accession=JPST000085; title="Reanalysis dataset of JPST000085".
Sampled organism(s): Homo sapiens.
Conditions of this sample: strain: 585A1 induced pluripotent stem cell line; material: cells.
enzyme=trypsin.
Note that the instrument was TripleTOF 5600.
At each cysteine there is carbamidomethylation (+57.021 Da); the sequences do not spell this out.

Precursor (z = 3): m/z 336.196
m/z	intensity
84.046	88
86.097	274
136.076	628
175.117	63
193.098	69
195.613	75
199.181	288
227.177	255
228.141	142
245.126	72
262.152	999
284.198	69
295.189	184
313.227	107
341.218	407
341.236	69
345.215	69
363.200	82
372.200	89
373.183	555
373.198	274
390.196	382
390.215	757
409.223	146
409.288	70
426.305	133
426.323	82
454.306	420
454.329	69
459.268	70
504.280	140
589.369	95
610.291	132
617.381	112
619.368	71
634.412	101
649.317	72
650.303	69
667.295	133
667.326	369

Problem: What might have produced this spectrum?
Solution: ILLGGYQSR (prob. 0.99)

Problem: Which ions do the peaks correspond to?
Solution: 84.05 (immonium Q-NH3); 86.10 (immonium L/I); 136.08 (immonium Y); 175.12 (y1); 195.61 (y3++); 199.18 (a2); 227.18 (b2); 245.13 (y2-NH3); 262.15 (y2); 284.20 (int. LLG); 372.20 (y3-H2O); 373.18 (y3-NH3); 390.22 (y3); 454.31 (b5); 610.29 (y5); 617.38 (b6); 649.32 (y6-H2O); 650.30 (y6-NH3); 667.33 (y6)

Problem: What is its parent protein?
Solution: Cell division cycle 5-like protein (CDC5L, Q99459), residues 719 to 727.

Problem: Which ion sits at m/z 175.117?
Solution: That's y1 at m/z 175.117, in other words the last residue (R), charge 1+.